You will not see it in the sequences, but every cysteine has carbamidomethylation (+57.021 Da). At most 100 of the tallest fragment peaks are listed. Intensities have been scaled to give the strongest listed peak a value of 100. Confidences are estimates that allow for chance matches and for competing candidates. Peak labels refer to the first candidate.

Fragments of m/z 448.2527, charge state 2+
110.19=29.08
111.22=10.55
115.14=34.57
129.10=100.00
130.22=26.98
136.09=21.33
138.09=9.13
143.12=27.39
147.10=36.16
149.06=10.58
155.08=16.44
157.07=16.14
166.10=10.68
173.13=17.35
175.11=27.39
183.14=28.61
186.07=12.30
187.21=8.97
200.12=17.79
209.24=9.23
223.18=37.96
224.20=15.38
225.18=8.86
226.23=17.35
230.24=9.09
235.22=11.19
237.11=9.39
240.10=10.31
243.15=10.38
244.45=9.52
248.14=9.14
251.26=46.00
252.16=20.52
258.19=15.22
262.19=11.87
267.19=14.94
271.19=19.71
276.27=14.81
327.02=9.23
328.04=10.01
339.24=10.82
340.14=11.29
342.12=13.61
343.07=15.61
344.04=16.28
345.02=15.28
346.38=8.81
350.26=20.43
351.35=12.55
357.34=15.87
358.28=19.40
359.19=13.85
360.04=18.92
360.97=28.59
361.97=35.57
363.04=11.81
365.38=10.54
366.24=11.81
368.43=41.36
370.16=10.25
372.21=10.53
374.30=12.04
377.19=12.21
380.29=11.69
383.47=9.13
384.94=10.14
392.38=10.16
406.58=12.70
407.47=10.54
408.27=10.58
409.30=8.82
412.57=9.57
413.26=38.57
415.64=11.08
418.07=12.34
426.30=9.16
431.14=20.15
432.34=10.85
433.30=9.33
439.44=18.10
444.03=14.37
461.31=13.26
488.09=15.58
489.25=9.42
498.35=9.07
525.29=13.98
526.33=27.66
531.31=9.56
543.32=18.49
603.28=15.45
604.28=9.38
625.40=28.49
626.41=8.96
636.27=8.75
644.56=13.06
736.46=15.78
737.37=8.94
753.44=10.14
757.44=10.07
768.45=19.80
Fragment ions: y1 (147.10); y2 (276.27); y3 (413.26); y4 (526.33); y5 (625.40); y6 (753.44); b2 (143.12); b3 (271.19); b4 (370.16); y1-H2O (129.10); y2-H2O (258.19); y6-H2O 2+ (368.43); a2 (115.14); a3 (243.15); prec-H2O 2+ (439.44); imm H (110.19); y5 M+1 (626.41)
Potential peptides:
* AAQVLHEK (confidence 0.99)
Elemental formula: C39H66N12O12 | Mass error: -1.6 ppm | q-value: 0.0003 | Order not fixed by the main ion series: none

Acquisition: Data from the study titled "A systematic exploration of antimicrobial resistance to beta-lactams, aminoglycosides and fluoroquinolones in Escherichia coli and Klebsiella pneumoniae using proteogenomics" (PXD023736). In terms of species, the sample is from Escherichia coli. Sample conditions: material: cell pellet; medium: Mueller-Hinton II broth; time: overnight culture. Enzyme: trypsin. The measurements used Orbitrap Fusion Lumos as the mass spectrometer and HCD for fragmentation. Low-resolution MS/MS; allow 0.5 m/z on fragment masses.